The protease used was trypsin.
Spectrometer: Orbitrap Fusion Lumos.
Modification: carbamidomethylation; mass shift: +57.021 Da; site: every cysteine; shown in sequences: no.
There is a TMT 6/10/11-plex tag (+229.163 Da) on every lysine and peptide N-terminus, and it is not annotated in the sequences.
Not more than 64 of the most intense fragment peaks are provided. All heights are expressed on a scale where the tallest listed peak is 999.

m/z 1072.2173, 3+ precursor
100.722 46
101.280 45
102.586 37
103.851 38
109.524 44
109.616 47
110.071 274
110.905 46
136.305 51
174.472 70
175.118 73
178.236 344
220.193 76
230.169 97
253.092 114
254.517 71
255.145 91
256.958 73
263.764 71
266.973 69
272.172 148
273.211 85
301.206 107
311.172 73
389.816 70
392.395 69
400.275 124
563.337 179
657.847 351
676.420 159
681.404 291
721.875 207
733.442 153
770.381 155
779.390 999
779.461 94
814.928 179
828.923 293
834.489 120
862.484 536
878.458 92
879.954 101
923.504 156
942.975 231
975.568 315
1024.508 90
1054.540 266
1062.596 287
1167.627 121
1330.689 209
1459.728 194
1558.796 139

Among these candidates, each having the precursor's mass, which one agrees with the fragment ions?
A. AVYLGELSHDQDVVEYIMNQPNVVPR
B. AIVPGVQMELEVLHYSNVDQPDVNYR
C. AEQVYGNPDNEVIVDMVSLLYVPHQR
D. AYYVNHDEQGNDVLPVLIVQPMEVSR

(A)

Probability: 0.99
Peaks accounted for:
- H immonium, 110.071
- y1, 175.118
- tag ion, 230.169
- internal-HD, 253.092
- y2-NH3, 255.145
- y2, 272.172
- a1, 273.211
- b1, 301.206
- internal-PNV, 311.172
- b2, 400.275
- b3, 563.337
- b10²⁺, 657.847
- b4, 676.420
- y6, 681.404
- b11²⁺, 721.875
- b5, 733.442
- b12-H2O²⁺, 770.381
- b12²⁺, 779.390
- b13²⁺, 828.923
- a6, 834.489
- b6, 862.484
- b14²⁺, 878.458
- y8, 923.504
- b15²⁺, 942.975
- b7, 975.568
- b16²⁺, 1024.508
- y9, 1054.540
- b8, 1062.596
- y10, 1167.627
- y11, 1330.689
- y12, 1459.728
- y13, 1558.796